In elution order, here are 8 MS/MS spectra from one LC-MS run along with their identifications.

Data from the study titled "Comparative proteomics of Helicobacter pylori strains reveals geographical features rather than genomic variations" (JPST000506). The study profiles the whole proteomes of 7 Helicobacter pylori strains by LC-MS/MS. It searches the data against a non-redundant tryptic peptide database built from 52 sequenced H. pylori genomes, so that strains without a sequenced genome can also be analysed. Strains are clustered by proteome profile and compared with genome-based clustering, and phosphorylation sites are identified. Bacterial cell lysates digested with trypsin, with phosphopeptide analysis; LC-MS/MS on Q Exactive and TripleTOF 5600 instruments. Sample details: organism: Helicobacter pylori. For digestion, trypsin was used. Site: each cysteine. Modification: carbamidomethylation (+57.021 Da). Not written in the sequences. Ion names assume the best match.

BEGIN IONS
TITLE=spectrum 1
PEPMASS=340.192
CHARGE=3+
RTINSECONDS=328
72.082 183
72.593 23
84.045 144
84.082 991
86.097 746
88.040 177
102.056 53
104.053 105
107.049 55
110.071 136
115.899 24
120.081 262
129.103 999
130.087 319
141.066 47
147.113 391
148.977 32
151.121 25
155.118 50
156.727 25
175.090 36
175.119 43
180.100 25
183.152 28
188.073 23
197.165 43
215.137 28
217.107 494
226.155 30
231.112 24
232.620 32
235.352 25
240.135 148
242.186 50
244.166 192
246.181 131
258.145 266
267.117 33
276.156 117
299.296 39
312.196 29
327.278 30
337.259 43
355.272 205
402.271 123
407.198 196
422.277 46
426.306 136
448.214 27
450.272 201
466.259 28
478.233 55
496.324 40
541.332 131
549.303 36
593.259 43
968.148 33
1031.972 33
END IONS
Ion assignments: y1 at 147.113; y2 at 276.156; y3 at 407.198; y4 at 478.233; y5 at 593.259; b2 at 242.186; b3 at 355.272; b4 at 426.306; b5 at 541.332; y1-H2O at 129.103; y1-NH3 at 130.087; y2-H2O at 258.145; b3-H2O at 337.259; a3 at 327.278; E-H2O immonium at 84.045; K-NH3 immonium at 84.082; L/I immonium at 86.097; D immonium at 88.040; E immonium at 102.056; M immonium at 104.053
Interpretation: KLIADAMEK
Certainty: 99%
Calculated monoisotopic mass: 1017.5529 Da
Protein match: Chaperonin GroEL (groEL, P42383)
Observed mass: 1017.554 Da
Cleavage: one end was not made by the enzyme

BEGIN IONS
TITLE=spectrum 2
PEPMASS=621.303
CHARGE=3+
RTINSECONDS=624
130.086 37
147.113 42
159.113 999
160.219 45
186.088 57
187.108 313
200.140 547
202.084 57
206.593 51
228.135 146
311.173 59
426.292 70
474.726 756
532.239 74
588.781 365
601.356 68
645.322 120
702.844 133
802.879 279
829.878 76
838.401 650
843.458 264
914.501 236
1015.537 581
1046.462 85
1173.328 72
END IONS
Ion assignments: y8++ at 474.726; y9++ at 532.239; y10++ at 588.781; y11++ at 645.322; y14++ at 802.879; y15++ at 838.401; b2 at 187.108; a2 at 159.113; AN internal at 186.088; NI-CO internal at 200.140; NS internal at 202.084; NI internal at 228.135
Interpretation: SVANSNIIN(deam)GNNTACRR
Certainty: 85%
Calculated monoisotopic mass: 1860.8861 Da
Observed mass: 1860.887 Da

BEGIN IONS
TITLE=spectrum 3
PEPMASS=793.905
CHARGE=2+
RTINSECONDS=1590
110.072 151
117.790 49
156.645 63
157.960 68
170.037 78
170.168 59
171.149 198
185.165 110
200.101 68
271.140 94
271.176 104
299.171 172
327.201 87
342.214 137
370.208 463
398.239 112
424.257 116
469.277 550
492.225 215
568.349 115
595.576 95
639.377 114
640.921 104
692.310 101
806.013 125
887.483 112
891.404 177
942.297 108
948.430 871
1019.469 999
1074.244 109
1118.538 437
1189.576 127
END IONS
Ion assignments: y4 at 492.225; y6 at 692.310; y9 at 891.404; y10 at 948.430; y11 at 1019.469; y12 at 1118.538; y13 at 1189.576; b4 at 327.201; b5 at 398.239; b6 at 469.277; b7 at 568.349; b8 at 639.377; a2 at 171.149; AGA internal at 200.101; AGAA internal at 271.140; VAGA internal at 299.171
Interpretation: VVAGAAVAGGAAAESEEK
Certainty: 90%
Calculated monoisotopic mass: 1585.7948 Da
Protein match: Large ribosomal subunit protein bL12 (rplL, P55834)
Observed mass: 1585.795 Da
Cleavage: one end was not made by the enzyme

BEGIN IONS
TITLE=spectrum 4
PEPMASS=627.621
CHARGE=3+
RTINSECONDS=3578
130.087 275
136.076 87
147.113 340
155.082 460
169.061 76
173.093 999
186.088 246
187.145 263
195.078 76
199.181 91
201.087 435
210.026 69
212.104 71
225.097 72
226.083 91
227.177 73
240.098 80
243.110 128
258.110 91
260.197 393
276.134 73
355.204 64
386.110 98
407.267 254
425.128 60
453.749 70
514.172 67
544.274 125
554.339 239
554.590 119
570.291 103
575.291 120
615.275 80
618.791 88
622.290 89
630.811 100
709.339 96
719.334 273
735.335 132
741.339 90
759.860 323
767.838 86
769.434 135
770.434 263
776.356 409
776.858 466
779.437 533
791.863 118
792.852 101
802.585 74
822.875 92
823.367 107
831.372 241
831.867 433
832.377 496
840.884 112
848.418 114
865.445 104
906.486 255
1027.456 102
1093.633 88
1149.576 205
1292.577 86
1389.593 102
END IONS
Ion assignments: y1 at 147.113; y2 at 260.197; y3 at 407.267; y4 at 554.339; y6 at 769.434; y7 at 906.486; y7++ at 453.749; y9 at 1149.576; y9++ at 575.291; y11++ at 719.334; y12++ at 776.356; b2 at 201.087; y1-NH3 at 130.087; y10-NH3++ at 630.811; y12-NH3++ at 767.838; y13-H2O++ at 831.372; y13-NH3++ at 831.867; a2 at 173.093; HS internal at 225.097; EQ-H2O internal at 240.098; QN internal at 243.110; EQ internal at 258.110; QF internal at 276.134; y6 13C at 770.434; y12++ 13C at 776.858
Interpretation: AEQNCQENHSQFFIK via the M+1 peak
Certainty: 98%
Calculated monoisotopic mass: 1878.8319 Da
Observed mass: 1879.841 Da (M+1 peak)

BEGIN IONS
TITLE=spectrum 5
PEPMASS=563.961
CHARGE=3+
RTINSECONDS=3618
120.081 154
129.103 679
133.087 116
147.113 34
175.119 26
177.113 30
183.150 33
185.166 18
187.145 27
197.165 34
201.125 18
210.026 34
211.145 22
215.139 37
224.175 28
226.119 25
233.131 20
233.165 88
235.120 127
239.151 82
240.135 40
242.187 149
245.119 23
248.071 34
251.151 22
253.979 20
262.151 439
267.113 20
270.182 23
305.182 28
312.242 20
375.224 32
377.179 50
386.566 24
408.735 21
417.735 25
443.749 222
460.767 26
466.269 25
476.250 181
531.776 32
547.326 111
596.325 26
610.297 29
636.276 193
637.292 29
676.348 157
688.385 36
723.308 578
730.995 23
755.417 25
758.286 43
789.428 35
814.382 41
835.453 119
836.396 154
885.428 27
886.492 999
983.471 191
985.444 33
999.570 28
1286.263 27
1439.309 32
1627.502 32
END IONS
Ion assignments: y1 at 175.119; y2 at 262.151; y3 at 377.179; y4 at 476.250; y5 at 636.276; y6 at 723.308; y7 at 836.396; y8 at 983.471; b2-H2O at 239.151; b2-NH3 at 240.135; b2-H2O++ at 120.081; b6-NH3 at 688.385; b7-NH3 at 835.453; b7-H2O++ at 417.735; PHTLF internal at 596.325
Interpretation: QKPHTLFISCVDSR via the M+2 peak
Certainty: 99%
Calculated monoisotopic mass: 1686.8512 Da
Protein match: Carbonic anhydrase (cynT, O24855)
Observed mass: 1688.861 Da (M+2 peak)

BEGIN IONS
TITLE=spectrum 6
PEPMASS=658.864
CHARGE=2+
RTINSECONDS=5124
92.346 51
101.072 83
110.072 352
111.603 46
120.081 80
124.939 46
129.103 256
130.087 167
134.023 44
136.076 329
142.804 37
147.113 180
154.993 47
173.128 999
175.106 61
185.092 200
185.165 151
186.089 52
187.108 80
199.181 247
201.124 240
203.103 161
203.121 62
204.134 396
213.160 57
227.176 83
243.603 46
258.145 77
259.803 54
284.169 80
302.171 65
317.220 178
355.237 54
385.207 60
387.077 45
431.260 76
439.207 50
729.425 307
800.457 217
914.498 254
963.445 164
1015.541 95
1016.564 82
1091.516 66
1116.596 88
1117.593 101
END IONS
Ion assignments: y1 at 147.113; y2 at 204.134; y3 at 317.220; y4 at 431.260; y7 at 729.425; y8 at 800.457; y9 at 914.498; y10 at 1015.541; y11 at 1116.596; b2 at 201.124; b3 at 302.171; y1-H2O at 129.103; y1-NH3 at 130.087; y2-NH3 at 187.108; b4-H2O at 385.207; a2 at 173.128; TT-CO internal at 175.106; TT-H2O internal at 185.092; NA internal at 186.089; TT internal at 203.103; y11 13C at 1117.593
Interpretation: SLTTNAANLNIGK
Certainty: 99%
Calculated monoisotopic mass: 1315.7096 Da
Protein match: Vacuolating cytotoxin autotransporter (vacA, Q9LBC8)
Observed mass: 1315.713 Da
Cleavage: one end was not made by the enzyme

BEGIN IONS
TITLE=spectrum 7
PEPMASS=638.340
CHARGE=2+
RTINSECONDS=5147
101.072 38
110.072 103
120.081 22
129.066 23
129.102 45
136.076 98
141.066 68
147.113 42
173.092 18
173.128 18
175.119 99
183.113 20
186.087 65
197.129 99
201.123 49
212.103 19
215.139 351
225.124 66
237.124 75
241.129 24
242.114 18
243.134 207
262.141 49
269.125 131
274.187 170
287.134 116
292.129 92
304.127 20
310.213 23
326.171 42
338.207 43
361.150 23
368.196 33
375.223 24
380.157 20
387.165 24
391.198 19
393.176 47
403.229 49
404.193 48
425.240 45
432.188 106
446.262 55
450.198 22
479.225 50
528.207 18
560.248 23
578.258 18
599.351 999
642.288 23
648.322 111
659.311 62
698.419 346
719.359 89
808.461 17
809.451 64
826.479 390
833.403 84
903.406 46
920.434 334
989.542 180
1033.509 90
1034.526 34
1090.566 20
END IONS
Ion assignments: y1 at 175.119; y2 at 274.187; y3 at 403.229; y5 at 599.351; y6 at 698.419; y7 at 826.479; y8 at 989.542; b3 at 186.087; b4 at 287.134; b5 at 450.198; b6 at 578.258; y7-H2O at 808.461; y7-NH3 at 809.451; b4-H2O at 269.125; b5-H2O at 432.188; b6-H2O at 560.248; b7-H2O at 659.311; GA internal at 129.066; AT internal at 173.092; VP internal at 197.129; YQ internal at 292.129; PVE internal at 326.171; YQV internal at 391.198; TYQ internal at 393.176; VPVE internal at 425.240; Q immonium at 101.072; Y immonium at 136.076
Interpretation: GGATYQVPVEVR
Certainty: 99%
Calculated monoisotopic mass: 1274.6619 Da
Protein match: Small ribosomal subunit protein uS7 (rpsG, P66609)
Observed mass: 1274.665 Da
Cleavage: one end was not made by the enzyme

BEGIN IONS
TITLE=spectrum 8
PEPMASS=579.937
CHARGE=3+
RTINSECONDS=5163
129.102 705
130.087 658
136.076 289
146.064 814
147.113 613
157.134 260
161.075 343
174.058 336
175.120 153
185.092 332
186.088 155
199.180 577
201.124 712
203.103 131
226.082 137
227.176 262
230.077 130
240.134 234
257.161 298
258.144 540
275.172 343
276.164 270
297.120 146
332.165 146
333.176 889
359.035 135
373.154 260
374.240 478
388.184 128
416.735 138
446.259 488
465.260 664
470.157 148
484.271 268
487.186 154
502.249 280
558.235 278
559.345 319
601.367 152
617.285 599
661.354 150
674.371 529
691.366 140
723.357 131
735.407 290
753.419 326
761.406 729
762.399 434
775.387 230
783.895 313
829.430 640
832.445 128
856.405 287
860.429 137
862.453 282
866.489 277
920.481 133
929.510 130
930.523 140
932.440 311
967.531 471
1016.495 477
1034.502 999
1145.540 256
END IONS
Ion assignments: y1 at 147.113; y3 at 333.176; y4 at 446.259; y5 at 559.345; y6 at 674.371; y7 at 761.406; y8 at 862.453; y10 at 1034.502; y1-H2O at 129.102; y1-NH3 at 130.087; y2-H2O at 258.144; y10-H2O at 1016.495; y11-NH3 at 1145.540; b4-H2O at 373.154; b6-H2O at 558.235; a2 at 161.075; TTNA internal at 388.184
Interpretation: GMTTNAQN(deam)GTSDLLGEK
Certainty: 90%
Calculated monoisotopic mass: 1736.7887 Da
Protein match: Dihydroorotase (pyrC, P56465)
Observed mass: 1736.789 Da